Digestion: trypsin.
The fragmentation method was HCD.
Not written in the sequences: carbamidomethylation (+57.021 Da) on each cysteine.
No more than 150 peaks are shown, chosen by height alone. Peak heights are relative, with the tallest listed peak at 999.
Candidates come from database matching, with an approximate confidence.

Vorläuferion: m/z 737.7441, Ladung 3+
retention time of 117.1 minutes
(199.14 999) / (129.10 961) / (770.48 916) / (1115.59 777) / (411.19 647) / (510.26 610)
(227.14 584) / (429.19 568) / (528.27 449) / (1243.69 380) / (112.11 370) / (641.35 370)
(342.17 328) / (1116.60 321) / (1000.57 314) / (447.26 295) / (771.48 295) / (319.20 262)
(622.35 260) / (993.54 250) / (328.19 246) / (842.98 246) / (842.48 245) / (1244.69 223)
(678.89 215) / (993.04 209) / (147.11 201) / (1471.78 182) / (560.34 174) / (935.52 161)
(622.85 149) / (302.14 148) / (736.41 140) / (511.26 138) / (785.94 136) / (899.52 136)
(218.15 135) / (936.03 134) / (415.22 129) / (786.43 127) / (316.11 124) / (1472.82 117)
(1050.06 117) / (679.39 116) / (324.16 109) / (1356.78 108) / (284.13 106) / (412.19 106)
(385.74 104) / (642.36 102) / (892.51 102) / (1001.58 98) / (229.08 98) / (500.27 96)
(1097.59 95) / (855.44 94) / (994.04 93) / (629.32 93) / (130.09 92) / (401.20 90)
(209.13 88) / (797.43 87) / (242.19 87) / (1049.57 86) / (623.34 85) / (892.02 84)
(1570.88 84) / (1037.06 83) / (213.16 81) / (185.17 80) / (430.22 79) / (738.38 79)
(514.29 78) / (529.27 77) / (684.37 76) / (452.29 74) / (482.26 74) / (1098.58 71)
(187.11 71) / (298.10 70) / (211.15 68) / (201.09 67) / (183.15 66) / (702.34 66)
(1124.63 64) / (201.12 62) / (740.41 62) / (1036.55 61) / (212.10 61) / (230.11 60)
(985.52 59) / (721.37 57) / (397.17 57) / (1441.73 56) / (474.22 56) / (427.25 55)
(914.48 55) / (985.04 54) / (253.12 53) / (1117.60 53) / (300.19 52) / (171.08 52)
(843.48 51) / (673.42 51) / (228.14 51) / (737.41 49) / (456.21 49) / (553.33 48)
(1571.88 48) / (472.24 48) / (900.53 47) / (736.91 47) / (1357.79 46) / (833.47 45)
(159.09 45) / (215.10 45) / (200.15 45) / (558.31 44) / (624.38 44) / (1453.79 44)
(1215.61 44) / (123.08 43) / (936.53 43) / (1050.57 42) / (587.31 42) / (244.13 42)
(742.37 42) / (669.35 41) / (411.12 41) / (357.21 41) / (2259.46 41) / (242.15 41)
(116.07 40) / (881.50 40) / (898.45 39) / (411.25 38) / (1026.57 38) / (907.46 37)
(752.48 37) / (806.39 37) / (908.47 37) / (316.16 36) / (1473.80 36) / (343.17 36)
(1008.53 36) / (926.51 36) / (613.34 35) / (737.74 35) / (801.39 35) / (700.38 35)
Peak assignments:
112.11 → a1
129.10 → y1-18
130.09 → y1-17
147.11 → y1
183.15 → int PL-28
185.17 → int VL-28
187.11 → int SV
199.14 → a2
200.15 → a2 iso1
201.12 → y2-17
209.13 → b2-18
211.15 → int PL
212.10 → int QT-18
213.16 → int VL
215.10 → int VD
218.15 → y2
227.14 → b2
228.14 → b2 iso1
230.11 → int QT
242.15 → int IQ
242.19 → int IK
244.13 → int KD
284.13 → int DSV-18
300.19 → int SVL
302.14 → int DSV
319.20 → y3
324.16 → b3-18
328.19 → int LVD
342.17 → b3
343.17 → b3 iso1
357.21 → int DIK
385.74 → y7^2
401.20 → a4
411.19 → b4-18
412.19 → b4-18 iso1
415.22 → int DSVL
427.25 → int VLVD
429.19 → b4
447.26 → y4
452.29 → int PLIQ
472.24 → int DIKD
500.27 → a5
510.26 → b5-18
511.26 → b5-18 iso1
528.27 → b5
529.27 → b5 iso1
553.33 → int PLIQT
558.31 → y10^2
560.34 → y5
613.34 → y11-18^2
622.35 → y11^2
622.85 → y11^2 iso1
623.34 → b6-18
624.38 → int PLIQTA
641.35 → b6
642.36 → b6 iso1
673.42 → y6
678.89 → y12^2
679.39 → y12^2 iso1
721.37 → b13^2
737.74 → prec^3
740.41 → b7
752.48 → y7-18
770.48 → y7
771.48 → y7 iso1
785.94 → y14^2
833.47 → y15-18^2
842.48 → y15^2
842.98 → y15^2 iso1
843.48 → y15^2 iso2
855.44 → b8
881.50 → y8-18
892.02 → y16^2
899.52 → y8
900.53 → y8 iso1
926.51 → y17-18^2
935.52 → y17^2
936.03 → y17^2 iso1
936.53 → y17^2 iso2
993.04 → y18^2
993.54 → y18^2 iso1
994.04 → y18^2 iso2
1000.57 → y9
1001.58 → y9 iso1
1036.55 → y19^2
1037.06 → y19^2 iso1
1097.59 → y10-18
1098.58 → y10-17
1115.59 → y10
1116.60 → y10 iso1
1117.60 → y10 iso2
1243.69 → y11
1244.69 → y11 iso1
1356.78 → y12
1441.73 → b13
1453.79 → y13-18
1471.78 → y13
1570.88 → y14
1571.88 → y14 iso1
Suggested sequence: (+26.02)-ISDSVLVDIKDTEPLIQTAK
Certainty: fairly confident
Other contenders: none close
Monoisotopic mass: 2210.2046 Da | Error: +2.7 ppm | Share of listed intensity explained: 85% | Cleavages seen: 19 of 19 | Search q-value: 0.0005 | Measured neutral mass: 2210.210 Da | Order not shown by the fragments: none